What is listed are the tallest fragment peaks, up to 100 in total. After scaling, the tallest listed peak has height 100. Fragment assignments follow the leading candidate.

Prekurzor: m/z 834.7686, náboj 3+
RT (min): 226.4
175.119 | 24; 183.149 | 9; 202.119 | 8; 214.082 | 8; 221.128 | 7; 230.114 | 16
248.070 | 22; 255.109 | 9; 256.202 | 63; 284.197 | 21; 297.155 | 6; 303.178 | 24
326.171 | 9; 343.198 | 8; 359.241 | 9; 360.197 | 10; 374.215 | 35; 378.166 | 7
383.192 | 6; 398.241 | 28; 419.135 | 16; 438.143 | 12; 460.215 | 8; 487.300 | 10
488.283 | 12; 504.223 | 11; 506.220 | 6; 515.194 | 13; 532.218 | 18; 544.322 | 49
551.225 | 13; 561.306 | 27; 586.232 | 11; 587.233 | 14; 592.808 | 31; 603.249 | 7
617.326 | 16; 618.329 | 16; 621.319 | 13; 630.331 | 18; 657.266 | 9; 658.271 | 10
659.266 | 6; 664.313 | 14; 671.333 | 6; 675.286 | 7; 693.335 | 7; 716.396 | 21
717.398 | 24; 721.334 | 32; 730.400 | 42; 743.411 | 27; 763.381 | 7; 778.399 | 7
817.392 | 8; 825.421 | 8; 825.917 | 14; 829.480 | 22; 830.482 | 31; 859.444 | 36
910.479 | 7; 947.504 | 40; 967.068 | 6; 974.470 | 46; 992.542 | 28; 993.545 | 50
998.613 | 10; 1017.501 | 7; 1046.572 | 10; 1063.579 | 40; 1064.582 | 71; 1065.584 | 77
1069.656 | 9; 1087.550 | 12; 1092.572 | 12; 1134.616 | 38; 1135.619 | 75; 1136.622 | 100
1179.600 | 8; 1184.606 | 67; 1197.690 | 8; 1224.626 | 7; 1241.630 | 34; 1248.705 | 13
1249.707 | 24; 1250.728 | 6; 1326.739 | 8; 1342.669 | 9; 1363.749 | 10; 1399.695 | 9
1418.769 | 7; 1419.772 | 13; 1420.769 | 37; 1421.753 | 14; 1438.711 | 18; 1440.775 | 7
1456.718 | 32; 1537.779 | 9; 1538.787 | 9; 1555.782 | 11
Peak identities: 175.12 = y1, 303.18 = y3, 374.22 = y4, 487.30 = y5, 544.32 = y6, 730.40 = y7, 859.44 = y8, 974.47 = y9, 1087.55 = y10, 1184.61 = y11, 592.81 = y11²⁺, 1241.63 = y12, 621.32 = y12²⁺, 1342.67 = y13, 1399.70 = y14, 1456.72 = y15, 1555.78 = y16, 778.40 = y16²⁺, 284.20 = b2, 398.24 = b3, 561.31 = b4, 721.33 = b5, 947.50 = b7, 1046.57 = b8, 1438.71 = y15-H2O, 1537.78 = y16-H2O, 817.39 = b6-NH3, 256.20 = a2, 693.34 = a5, 326.17 = internal PLD, 383.19 = internal GPLD, 438.14 = internal NYC[Carbamidomethyl], 551.23 = internal INYC[Carbamidomethyl], 1538.79 = y16-H2O 13C
Match: [Carbamidomethyl]-LINYC[Carbamidomethyl]LIVGGTGPLDEWGIAGAR
Confidence: 45%
Lower-ranked matches: something else (55%)
Precursor neutral mass: 2501.284 Da

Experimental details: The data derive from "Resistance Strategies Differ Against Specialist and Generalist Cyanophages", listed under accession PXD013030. The peptides result from digestion with trypsin. Instrument used: Q Exactive. Fragmentation used: HCD.